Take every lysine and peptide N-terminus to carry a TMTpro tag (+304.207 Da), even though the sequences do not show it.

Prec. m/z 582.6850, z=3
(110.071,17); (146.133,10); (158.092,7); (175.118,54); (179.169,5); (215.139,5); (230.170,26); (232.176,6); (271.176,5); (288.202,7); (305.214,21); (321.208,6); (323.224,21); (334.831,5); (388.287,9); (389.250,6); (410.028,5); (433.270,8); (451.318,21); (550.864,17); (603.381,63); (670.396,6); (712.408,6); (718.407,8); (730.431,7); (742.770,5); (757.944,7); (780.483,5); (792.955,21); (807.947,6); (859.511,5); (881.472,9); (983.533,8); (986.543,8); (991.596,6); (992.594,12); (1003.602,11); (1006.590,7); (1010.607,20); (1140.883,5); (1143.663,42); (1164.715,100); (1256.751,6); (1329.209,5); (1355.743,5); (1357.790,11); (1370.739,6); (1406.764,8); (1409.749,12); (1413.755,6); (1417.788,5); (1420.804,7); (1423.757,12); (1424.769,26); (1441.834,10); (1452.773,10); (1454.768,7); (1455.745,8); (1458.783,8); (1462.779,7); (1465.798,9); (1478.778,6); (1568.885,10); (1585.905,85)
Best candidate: QKYDITTLR
Confidence in the match: 0.99
Next best: none
Mods: only the fixed ones
Chemical formula: C66[13C]14H134N16[15N]4O22
Monoisotopic mass: 1745.0333 Da
Bond coverage: 8 of 8
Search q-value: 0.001
Source protein: Troponin T, fast skeletal muscle (Tnnt3, Q9QZ47)
Protein positions: 238-246
Peak assignments:
158.092: y1-NH3
175.118: y1
271.176: y2-NH3
288.202: y2
305.214: cleaved tag
389.250: y3
433.270: b1
603.381: y5
670.396: b6-H2O^2+
718.407: y6
881.472: y7
1143.663: b4
1256.751: b5
1357.790: b6

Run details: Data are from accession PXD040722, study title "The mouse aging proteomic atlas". Material from Mus musculus was analysed. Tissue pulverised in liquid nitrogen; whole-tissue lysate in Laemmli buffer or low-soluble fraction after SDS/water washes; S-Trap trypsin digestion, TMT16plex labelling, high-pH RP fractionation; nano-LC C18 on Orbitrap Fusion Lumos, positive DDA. Sample conditions: strain: C57BL/6J; genotype: wild type; mixed in run: ages 6, 15, 24 and 30 months. Peptides were generated by digestion with trypsin. Measurements were performed with Orbitrap Fusion Lumos as the instrument.